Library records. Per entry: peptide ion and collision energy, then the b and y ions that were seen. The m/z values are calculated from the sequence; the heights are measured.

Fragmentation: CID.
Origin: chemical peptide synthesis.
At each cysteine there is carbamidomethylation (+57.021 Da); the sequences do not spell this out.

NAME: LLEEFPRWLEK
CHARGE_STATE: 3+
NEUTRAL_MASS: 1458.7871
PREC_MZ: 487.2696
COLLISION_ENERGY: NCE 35
1104.584(0.1) (y8)
1071.562(0.1) (b8)
975.541(0.1) (y7)
828.473(0.6) (y6)
731.420(0.9) (y5)
729.382(0.3) (b6)
673.859(16.6) (y10²⁺)
657.348(0.5) (b10²⁺)
632.329(0.2) (b5)
617.317(100.0) (y9²⁺)
592.827(0.2) (b9²⁺)
575.319(0.4) (y4)
552.795(4.7) (y8²⁺)
536.285(0.2) (b8²⁺)
488.274(0.1) (y7²⁺)
443.245(1.2) (b7²⁺)
414.740(1.8) (y6²⁺)
366.214(0.3) (y5²⁺)
356.218(1.5) (b3)
288.163(0.2) (y4²⁺)
276.155(0.9) (y2)
227.175(6.7) (b2)
195.123(0.1) (y3²⁺)
147.113(0.6) (y1)

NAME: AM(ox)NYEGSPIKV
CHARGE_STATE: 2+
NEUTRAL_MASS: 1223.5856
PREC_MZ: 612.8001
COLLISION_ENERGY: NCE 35
1153.556(0.4) (y10)
1107.514(2.8) (b10)
1006.520(79.8) (y9)
979.419(98.4) (b9)
892.477(20.5) (y8)
866.335(1.4) (b8)
769.282(42.8) (b7)
729.414(44.4) (y7)
682.250(7.1) (b6)
625.229(19.8) (b5)
600.372(43.4) (y6)
577.282(12.6) (y10²⁺)
554.261(12.3) (b10²⁺)
543.350(17.0) (y5)
503.764(1.2) (y9²⁺)
496.186(33.2) (b4)
456.318(100.0) (y4)
359.265(2.1) (y3)
333.123(11.2) (b3)
272.179(0.4) (y5²⁺)
246.181(45.2) (y2)
219.080(13.6) (b2)

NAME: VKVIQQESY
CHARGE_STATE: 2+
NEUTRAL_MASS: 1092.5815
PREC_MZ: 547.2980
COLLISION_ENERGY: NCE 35
994.520(0.6) (y8)
912.515(100.0) (b8)
866.425(32.2) (y7)
825.483(72.8) (b7)
767.357(6.5) (y6)
696.440(23.3) (b6)
654.273(54.8) (y5)
568.382(43.4) (b5)
526.214(44.0) (y4)
497.764(1.8) (y8²⁺)
456.761(54.6) (b8²⁺)
440.323(56.0) (b4)
413.245(7.1) (b7²⁺)
398.156(8.8) (y3)
348.724(0.4) (b6²⁺)
327.239(5.1) (b3)
269.113(46.9) (y2)
228.171(18.5) (b2)
182.081(39.4) (y1)

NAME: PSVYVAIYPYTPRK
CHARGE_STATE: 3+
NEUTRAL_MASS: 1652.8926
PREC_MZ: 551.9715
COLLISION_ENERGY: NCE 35
1254.641(0.1) (b11)
1207.683(0.2) (y10)
1153.593(0.6) (b10)
1108.615(1.2) (y9)
1037.578(1.1) (y8)
990.529(0.2) (b9)
924.494(13.7) (y7)
893.477(14.3) (b8)
778.927(50.9) (y13²⁺)
761.430(100.0) (y6)
754.401(0.4) (b13²⁺)
735.411(63.1) (y12²⁺)
730.413(51.5) (b7)
685.877(54.0) (y11²⁺)
664.378(14.4) (y5)
617.329(26.8) (b6)
604.345(19.8) (y10²⁺)
554.811(0.6) (y9²⁺)
546.292(6.7) (b5)
519.293(7.2) (y8²⁺)
501.314(11.3) (y4)
462.751(52.2) (y7²⁺)
447.224(9.2) (b4)
400.267(6.2) (y3)
381.219(77.0) (y6²⁺)
332.692(1.0) (y5²⁺)
303.214(0.5) (y2)
284.160(4.9) (b3)
251.161(0.4) (y4²⁺)
200.637(0.5) (y3²⁺)
185.092(3.8) (b2)

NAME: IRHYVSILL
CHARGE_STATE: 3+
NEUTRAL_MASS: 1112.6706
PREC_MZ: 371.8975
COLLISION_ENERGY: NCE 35
869.499(0.4) (b7)
844.493(0.1) (y7)
756.415(0.1) (b6)
669.383(0.1) (b5)
570.315(0.1) (b4)
544.370(0.1) (y5)
491.795(100.0) (b8²⁺)
445.302(0.1) (y4)
435.253(9.0) (b7²⁺)
422.750(0.1) (y7²⁺)
407.251(0.1) (b3)
378.711(0.2) (b6²⁺)
335.195(0.1) (b5²⁺)
270.192(0.1) (b2)
245.186(0.6) (y2)
204.129(0.1) (b3²⁺)
132.102(6.7) (y1)

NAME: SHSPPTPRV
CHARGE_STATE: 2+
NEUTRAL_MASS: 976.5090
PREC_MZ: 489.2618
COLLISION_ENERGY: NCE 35
860.437(0.1) (b8)
753.425(50.0) (y7)
704.336(0.1) (b7)
666.393(100.0) (y6)
607.283(0.8) (b6)
569.341(3.4) (y5)
506.236(0.2) (b5)
445.746(2.3) (y8²⁺)
430.722(1.9) (b8²⁺)
409.183(0.4) (b4)
377.216(0.8) (y7²⁺)
371.240(2.2) (y3)
352.672(0.1) (b7²⁺)
333.700(7.3) (y6²⁺)
312.130(35.2) (b3)
304.145(0.1) (b6²⁺)
285.174(0.3) (y5²⁺)
274.187(0.1) (y2)
253.622(0.1) (b5²⁺)
225.098(47.7) (b2)
205.095(0.1) (b4²⁺)

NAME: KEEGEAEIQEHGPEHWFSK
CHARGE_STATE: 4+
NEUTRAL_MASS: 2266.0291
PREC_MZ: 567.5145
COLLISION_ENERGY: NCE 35
1381.628(0.1) (y11)
1337.597(0.1) (b12)
1280.575(0.1) (b11)
1253.570(0.4) (y10)
1143.516(2.1) (b10)
1124.527(2.0) (y9)
1060.969(0.1) (b18²⁺)
1014.474(2.3) (b9)
987.468(10.4) (y8)
940.932(9.4) (y16²⁺)
930.447(6.6) (y7)
912.421(2.5) (y15²⁺)
886.415(9.2) (b8)
847.900(33.2) (y14²⁺)
833.394(1.5) (y6)
812.381(35.6) (y13²⁺)
782.350(22.9) (b14²⁺)
773.331(75.4) (b7)
747.860(100.0) (y12²⁺)
717.828(1.0) (b13²⁺)
713.652(6.5) (y18³⁺)
704.352(9.2) (y5)
691.318(59.3) (y11²⁺)
678.638(7.6) (b17³⁺)
670.638(3.3) (y17³⁺)
669.302(7.0) (b12²⁺)
644.289(26.3) (b6)
640.791(6.8) (b11²⁺)
627.624(48.9) (y16³⁺)
627.289(48.9) (y10²⁺)
608.616(2.1) (y15³⁺)
573.251(14.2) (b5)
572.262(0.3) (b10²⁺)
567.589(0.3) (b15³⁺)
567.293(0.3) (y4)
562.767(1.5) (y9²⁺)
541.923(3.9) (y13³⁺)
498.909(59.6) (y12³⁺)
494.238(23.5) (y8²⁺)
465.727(3.2) (y7²⁺)
461.214(5.6) (y11³⁺)
446.537(2.0) (b12³⁺)
444.209(6.9) (b4)
427.530(3.2) (b11³⁺)
418.528(1.5) (y10³⁺)
417.201(0.6) (y6²⁺)
387.187(8.7) (b3)
387.169(8.7) (b7²⁺)
381.213(11.4) (y3)
375.514(9.8) (y9³⁺)
352.679(8.4) (y5²⁺)
322.648(4.3) (b6²⁺)
287.129(1.2) (b5²⁺)
284.150(1.7) (y4²⁺)
278.470(1.1) (y6³⁺)
258.145(6.3) (b2)
235.455(1.6) (y5³⁺)
234.145(7.9) (y2)
194.097(0.2) (b3²⁺)
191.110(0.1) (y3²⁺)